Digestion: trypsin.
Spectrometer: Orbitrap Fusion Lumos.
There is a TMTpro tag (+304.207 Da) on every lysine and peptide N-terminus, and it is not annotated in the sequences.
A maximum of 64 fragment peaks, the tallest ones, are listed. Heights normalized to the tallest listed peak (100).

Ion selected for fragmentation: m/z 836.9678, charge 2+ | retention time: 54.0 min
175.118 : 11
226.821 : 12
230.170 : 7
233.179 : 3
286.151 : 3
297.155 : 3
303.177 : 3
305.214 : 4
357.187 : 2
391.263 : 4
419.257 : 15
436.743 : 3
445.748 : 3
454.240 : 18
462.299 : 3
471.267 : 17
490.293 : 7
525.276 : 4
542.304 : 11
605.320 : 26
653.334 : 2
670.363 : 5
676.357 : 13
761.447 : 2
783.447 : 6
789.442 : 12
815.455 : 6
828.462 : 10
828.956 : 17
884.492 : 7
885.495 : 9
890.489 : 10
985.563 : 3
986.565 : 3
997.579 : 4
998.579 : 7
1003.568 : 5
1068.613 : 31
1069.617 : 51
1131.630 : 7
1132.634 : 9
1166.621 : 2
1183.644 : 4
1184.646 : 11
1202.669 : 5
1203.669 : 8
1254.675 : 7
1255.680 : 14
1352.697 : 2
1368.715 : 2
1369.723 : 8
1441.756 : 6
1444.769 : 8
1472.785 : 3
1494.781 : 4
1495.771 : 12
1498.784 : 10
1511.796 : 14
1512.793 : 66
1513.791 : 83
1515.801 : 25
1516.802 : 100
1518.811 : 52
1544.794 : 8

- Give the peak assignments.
  175.118: y1 +R
303.177: y2 +Q
471.267: y4 +PA
542.304: y5 +A
670.363: y6 +Q
783.447: y7 +L
884.492: y8 +T
997.579: y9 +L
1068.613: y10 +A
1183.644: y11 +D
1254.675: y12 +A
419.257: b1 +N
490.293: b2 +A
605.320: b3 +D
676.357: b4 +A
789.442: b5 +L
890.489: b6 +T
1003.568: b7 +L
1131.630: b8 +Q
1202.669: b9 +A
286.151: y2-NH3
357.187: y3-NH3
454.240: y4-NH3
525.276: y5-NH3
653.334: y6-NH3
1166.621: y11-NH3
985.563: b7-H2O
391.263: a1
462.299: a2
761.447: a5
297.155: internal QAP
305.214: tag ion
1132.634: b8 13C

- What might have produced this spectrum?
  {"NADALTLQAPAQR": "99%"}

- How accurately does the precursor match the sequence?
  Against the calculated m/z of 836.9687, the error is -1.1 ppm.

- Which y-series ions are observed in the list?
  y1, y2, y4, y5, y6, y7, y8, y9, y10, y11 and y12.

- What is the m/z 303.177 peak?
  At m/z 303.177 the ion is y2, which denotes the last 2 residues (QR), charge 1+.

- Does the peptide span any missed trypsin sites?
  Count: 0.